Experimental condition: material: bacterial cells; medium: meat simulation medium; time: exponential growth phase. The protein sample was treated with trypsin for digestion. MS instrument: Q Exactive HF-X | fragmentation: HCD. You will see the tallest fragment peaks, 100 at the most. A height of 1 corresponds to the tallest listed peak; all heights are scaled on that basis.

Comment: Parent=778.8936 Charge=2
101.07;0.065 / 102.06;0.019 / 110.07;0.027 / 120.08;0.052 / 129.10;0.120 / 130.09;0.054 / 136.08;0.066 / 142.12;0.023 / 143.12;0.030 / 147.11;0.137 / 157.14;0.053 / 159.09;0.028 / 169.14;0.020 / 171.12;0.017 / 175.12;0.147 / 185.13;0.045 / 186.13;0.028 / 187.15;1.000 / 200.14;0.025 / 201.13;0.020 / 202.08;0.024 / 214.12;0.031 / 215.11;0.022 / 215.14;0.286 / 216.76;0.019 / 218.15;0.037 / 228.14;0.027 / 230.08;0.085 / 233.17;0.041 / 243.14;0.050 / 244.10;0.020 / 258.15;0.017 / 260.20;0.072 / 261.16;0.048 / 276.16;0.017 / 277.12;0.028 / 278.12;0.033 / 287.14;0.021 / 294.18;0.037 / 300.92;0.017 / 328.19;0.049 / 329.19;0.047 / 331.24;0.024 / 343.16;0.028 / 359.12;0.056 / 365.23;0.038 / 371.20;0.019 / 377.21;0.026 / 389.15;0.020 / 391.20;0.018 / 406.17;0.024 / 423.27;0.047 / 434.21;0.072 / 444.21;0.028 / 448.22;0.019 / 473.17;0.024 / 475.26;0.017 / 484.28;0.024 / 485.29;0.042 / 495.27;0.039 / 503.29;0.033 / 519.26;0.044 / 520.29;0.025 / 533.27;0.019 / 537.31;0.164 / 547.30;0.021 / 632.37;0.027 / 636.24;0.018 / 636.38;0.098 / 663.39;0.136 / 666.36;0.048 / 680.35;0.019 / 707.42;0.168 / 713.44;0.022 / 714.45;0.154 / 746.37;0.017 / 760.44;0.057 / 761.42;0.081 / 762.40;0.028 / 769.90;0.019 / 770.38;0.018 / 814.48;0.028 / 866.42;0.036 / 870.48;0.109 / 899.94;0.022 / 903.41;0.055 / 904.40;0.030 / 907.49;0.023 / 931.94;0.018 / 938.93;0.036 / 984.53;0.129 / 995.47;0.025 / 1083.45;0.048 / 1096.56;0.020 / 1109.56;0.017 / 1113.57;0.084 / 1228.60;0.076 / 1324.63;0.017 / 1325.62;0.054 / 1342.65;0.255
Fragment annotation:
- a2, 187.15
- b2, 215.14
- y11, 1342.65
- y6, 707.42
- y4, 537.31
- y1, 147.11
- y8, 984.53
- y1-H2O, 129.10
- y7, 870.48
- y5, 636.38
- internal ND, 230.08
- y9, 1113.57
- y10, 1228.60
- y2, 260.20
- immonium Y, 136.08
- internal NDE, 359.12
- y11-NH3, 1325.62
- y1-NH3, 130.09
- b3, 329.19
- y3, 423.27
- internal NY, 278.12
- internal VN, 214.12
- internal AV-CO, 143.12
- internal IND, 343.16
- b4, 444.21
- internal VN-CO, 186.13
- internal IN, 228.14
- internal IN-CO, 200.14
- internal ND-CO, 202.08
- internal NDEN, 473.17
- y9-NH3, 1096.56
- internal EN, 244.10
- immonium E, 102.06
- internal NYAV, 448.22
- parent-NH3^2, 770.38
- internal NYL, 391.20
- y11-H2O, 1324.63
- internal AV, 171.12
Matches: {"TINDENYAVNYLK": "99%"}
PTMs: none; Monoisotopic mass: 1555.7518 Da; Error: +13.4 ppm; Share of listed intensity explained: 60%; Bonds covered: 11 of 12; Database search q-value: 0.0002; From protein: AzlC family ABC transporter permease (RAK27_03630, A0AAW9JVR9); Residues: 109-121; Species: Carnobacterium maltaromaticum; Stretches of unproven order: T1-I2